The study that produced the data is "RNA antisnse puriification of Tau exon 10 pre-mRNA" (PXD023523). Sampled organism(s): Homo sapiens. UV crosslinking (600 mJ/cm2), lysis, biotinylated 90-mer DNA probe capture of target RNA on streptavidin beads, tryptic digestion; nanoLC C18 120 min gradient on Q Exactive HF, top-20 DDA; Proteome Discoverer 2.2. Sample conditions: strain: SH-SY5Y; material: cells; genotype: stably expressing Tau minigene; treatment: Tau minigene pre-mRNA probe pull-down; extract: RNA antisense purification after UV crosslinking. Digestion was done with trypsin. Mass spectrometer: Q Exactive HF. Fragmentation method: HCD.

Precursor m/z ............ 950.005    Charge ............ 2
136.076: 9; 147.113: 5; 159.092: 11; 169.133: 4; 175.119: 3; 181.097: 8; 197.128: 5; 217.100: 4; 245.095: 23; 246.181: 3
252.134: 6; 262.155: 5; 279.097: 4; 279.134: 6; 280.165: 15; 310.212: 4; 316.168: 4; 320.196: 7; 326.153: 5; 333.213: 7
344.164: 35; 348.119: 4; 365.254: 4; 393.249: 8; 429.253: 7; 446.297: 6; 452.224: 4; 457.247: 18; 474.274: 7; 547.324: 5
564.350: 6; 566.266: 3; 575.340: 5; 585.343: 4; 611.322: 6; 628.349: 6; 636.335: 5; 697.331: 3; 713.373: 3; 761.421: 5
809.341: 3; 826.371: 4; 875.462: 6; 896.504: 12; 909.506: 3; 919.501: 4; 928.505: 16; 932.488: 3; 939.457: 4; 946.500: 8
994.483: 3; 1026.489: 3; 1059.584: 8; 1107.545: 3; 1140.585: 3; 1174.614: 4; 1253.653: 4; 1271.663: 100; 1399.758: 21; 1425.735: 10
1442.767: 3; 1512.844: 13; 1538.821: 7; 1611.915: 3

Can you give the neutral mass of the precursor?
1897.995 Da, where the mass equals 2 times (m/z − 1.00728).

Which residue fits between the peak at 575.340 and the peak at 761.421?
The gap equals 186.081 and corresponds to tryptophan (W), which has a residue mass of 186.079.

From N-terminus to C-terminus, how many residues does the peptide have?
The peptide is 16 residues long.

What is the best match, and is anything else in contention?
M[Oxidation]PVIK[Carbamyl]PDIANWELSVK
ID confidence: 90%

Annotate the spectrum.
147.113 (y1); 159.092 (immonium W); 169.133 (int PV-CO); 181.097 (b2-CH4SO); 197.128 (int PV); 217.100 (a2); 245.095 (b2); 246.181 (y2); 280.165 (b3-CH4SO); 310.212 (int PVI); 316.168 (a3); 326.153 (b3-H2O); 333.213 (y3); 344.164 (b3); 393.249 (b4-CH4SO); 429.253 (a4); 446.297 (y4); 457.247 (b4); 564.350 (b5-CH4SO); 575.340 (y5); 611.322 (b5-NH3); 628.349 (b5); 636.335 (y11²⁺); 697.331 (int PDIANW); 713.373 (y12-NH3²⁺); 761.421 (y6); 875.462 (y7); 946.500 (y8); 1059.584 (y9); 1174.614 (y10); 1253.653 (y11-H2O); 1271.663 (y11); 1425.735 (y12-NH3); 1442.767 (y12); 1538.821 (y13-NH3)